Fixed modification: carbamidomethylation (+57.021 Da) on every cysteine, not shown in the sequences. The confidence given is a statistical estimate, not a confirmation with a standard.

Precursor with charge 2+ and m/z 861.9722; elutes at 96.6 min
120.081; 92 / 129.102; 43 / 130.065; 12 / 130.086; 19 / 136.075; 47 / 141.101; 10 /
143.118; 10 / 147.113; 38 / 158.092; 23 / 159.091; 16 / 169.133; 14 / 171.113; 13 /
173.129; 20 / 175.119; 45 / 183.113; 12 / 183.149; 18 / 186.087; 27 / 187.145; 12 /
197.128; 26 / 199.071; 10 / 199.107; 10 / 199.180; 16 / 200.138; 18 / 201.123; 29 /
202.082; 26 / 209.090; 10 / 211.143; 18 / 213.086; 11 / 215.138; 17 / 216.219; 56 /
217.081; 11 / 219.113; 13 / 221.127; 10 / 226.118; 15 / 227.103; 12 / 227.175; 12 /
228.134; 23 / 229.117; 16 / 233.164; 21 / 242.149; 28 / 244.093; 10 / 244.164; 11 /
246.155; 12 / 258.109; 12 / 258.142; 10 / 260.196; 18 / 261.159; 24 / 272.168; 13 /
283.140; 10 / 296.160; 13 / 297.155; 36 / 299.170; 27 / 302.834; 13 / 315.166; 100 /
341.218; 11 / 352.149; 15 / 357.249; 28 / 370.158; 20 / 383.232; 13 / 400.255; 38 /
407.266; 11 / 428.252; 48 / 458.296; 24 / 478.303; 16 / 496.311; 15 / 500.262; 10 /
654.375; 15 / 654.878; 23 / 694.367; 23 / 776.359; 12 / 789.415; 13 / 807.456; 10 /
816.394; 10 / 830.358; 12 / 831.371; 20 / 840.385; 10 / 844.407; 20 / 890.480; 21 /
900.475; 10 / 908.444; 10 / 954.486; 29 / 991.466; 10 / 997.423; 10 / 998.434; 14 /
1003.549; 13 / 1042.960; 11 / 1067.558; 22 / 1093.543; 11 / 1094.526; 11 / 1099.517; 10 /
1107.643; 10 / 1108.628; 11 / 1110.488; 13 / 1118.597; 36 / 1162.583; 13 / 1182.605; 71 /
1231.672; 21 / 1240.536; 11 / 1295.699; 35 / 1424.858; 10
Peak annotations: 147.113 (y1); 260.196 (y2); 407.266 (y3); 478.303 (y4); 694.367 (y6); 807.456 (y7); 954.486 (y8); 1182.605 (y10); 1295.699 (y11); 201.123 (b2); 315.166 (b3); 428.252 (b4); 129.102 (y1-H2O); 130.086 (y1-NH3); 183.113 (b2-H2O); 297.155 (b3-H2O); 173.129 (a2); 400.255 (a4); 341.218 (NLI internal); 120.081 (imm. F)
First choice: ISNLIDIM(ox)ITDAFLK
Chance of being right: 99%
Modified residues: oxidation on M8
Chemical formula: C78H131N17O24S
Calculated monoisotopic mass: 1721.9274 Da
Precursor error: +1.4 ppm
Explained intensity: 35%
Cleavages seen: 11 of 14
From protein: Deoxynucleoside triphosphate triphosphohydrolase SAMHD1 (Samhd1, Q60710)
Observed mass: 1721.930 Da
Order taken from the database: I1-S2, D6-I7, T10-D11

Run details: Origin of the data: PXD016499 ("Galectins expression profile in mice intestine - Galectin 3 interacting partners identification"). The sample was prepared from Mus musculus. Conditions of this sample: strain: C57BL/6; material: jejunum enterocytes. enzyme=trypsin. Fragmentation technique: HCD.